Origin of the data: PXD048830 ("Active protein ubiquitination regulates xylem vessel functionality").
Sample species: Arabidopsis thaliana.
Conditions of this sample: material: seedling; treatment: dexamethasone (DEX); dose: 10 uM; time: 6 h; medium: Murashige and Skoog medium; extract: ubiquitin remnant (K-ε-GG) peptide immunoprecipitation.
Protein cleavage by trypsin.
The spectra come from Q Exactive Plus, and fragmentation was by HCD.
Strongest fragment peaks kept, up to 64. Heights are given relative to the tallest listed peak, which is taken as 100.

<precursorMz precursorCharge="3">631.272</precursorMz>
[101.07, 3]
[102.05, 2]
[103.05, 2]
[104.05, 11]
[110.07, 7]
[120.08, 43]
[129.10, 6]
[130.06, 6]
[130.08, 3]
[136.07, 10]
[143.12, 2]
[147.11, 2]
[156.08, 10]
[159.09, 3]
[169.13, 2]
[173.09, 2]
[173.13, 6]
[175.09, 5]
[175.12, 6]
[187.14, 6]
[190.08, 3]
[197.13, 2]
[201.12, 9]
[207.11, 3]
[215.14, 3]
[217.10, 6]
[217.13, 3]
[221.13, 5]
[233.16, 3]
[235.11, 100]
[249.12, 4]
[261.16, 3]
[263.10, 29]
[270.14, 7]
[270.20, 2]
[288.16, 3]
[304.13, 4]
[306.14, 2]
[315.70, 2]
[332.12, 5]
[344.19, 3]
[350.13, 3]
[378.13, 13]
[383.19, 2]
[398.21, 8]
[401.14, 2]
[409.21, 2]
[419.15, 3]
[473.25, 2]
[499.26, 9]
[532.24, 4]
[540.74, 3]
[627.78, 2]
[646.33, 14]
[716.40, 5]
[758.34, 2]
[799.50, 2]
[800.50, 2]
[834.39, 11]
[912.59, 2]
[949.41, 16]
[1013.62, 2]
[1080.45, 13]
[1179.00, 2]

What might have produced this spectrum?
1. DFDFSSLMDGMFTK(gg)H: confident

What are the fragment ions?
235.11,a2+
120.08,immonium F
263.10,b2+
949.41,y7+
646.33,y4+
378.13,b3+
1080.45,y8+
834.39,y6+
104.05,immonium M
156.08,y1+
499.26,y3+
201.12,internal-SL
398.21,y2+
110.07,immonium H
270.14,internal-SSL-H2O
173.13,internal-SL-CO
221.13,internal-FT-CO
249.12,internal-FT
288.16,internal-SSL
350.13,a3+
344.19,internal-TK(gg)

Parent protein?
ADP-ribosylation factor GTPase-activating protein AGD5 (AGD5, Q9FL69), residues 469 to 483; number of other genes with the same peptide: 3.

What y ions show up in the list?
y1, y2, y3, y4, y6, y7 and y8.

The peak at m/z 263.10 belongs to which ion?
The ion observed at m/z 263.10 is b2+. It represents the first 2 residues (DF), charge 1+.